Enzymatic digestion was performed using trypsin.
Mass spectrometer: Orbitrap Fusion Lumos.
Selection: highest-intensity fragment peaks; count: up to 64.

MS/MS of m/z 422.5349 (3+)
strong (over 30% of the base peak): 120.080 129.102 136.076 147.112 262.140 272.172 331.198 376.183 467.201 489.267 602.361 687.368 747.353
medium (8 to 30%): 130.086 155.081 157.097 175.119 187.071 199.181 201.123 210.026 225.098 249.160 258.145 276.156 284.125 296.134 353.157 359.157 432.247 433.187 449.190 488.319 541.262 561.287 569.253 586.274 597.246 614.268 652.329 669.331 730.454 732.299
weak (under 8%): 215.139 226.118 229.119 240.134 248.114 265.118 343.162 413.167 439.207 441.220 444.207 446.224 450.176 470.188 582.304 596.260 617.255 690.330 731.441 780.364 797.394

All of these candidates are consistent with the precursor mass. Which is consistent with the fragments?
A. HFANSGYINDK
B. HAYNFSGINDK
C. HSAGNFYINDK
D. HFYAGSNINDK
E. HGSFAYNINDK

C, which is HSAGNFYINDK. How many b and y ions match? 6 for A, 4 for B, 10 for C, 6 for D and 4 for E.

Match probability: 0.99
Peak identities:
* 147.112 = y1
* 262.140 = y2
* 376.183 = y3
* 489.267 = y4
* 652.329 = y5
* 225.098 = b2
* 296.134 = b3
* 353.157 = b4
* 467.201 = b5
* 614.268 = b6
* 129.102 = y1-H2O
* 130.086 = y1-NH3
* 359.157 = y3-NH3
* 449.190 = b5-H2O
* 450.176 = b5-NH3
* 596.260 = b6-H2O
* 597.246 = b6-NH3
* 439.207 = a5
* 586.274 = a6
* 343.162 = int(IND)
* 120.080 = imm(F)
* 136.076 = imm(Y)